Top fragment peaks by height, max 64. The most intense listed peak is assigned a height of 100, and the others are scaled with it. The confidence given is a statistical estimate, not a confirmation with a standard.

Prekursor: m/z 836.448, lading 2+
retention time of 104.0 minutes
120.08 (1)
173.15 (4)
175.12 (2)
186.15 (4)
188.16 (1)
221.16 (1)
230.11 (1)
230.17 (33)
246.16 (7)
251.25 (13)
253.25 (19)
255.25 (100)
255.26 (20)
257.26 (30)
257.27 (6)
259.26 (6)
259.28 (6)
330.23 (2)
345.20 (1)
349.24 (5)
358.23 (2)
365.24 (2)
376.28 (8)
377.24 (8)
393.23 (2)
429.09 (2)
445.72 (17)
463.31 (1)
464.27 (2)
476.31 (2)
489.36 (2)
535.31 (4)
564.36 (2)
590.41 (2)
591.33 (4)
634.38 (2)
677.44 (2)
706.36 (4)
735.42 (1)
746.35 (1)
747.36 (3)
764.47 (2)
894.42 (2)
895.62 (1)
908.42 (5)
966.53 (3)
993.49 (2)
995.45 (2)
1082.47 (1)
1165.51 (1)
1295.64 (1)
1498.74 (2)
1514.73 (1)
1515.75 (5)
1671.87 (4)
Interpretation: (tmt)-FVDDSDSSTLK(tmt)
Confidence in the match: fairly confident, 90%
Mods: a TMT 6/10/11-plex tag on the N-terminus and a TMT 6/10/11-plex tag on K11
Molecular formula: C67[13C]8H120N14[15N]2O26
Monoisotopic mass: 1670.8769 Da
Cleavages seen: 9 of 10
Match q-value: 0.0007
Source protein: Carbonic anhydrase (A0A3Q2G2H2)
Residues: 70-80
Neutral mass: 1670.881 Da
Termini: one end was not made by the enzyme
Fragment matches: immonium F at 120.08, whole tag at 230.17, a1 at 349.24, y1 at 376.28, b1 at 377.24, b2 at 476.31, y2 at 489.36, y3 at 590.41, b3 at 591.33, y4 at 677.44, b4 at 706.36, y5 at 764.47, b6 at 908.42, y7 at 966.53, b7 at 995.45, b8 at 1082.47, b9-18 at 1165.51, y10 at 1295.64

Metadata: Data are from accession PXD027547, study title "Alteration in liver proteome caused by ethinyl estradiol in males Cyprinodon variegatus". Source organism: Cyprinodon variegatus. Recorded for this sample: run type: fraction series; material: liver; sex: male; TMT mix: 5 ethinyl estradiol 100 ng/L pools and 5 solvent control (DMSO) pools; time: 7 days exposure. Digested with trypsin. Acquisition instrument: LTQ Orbitrap Elite.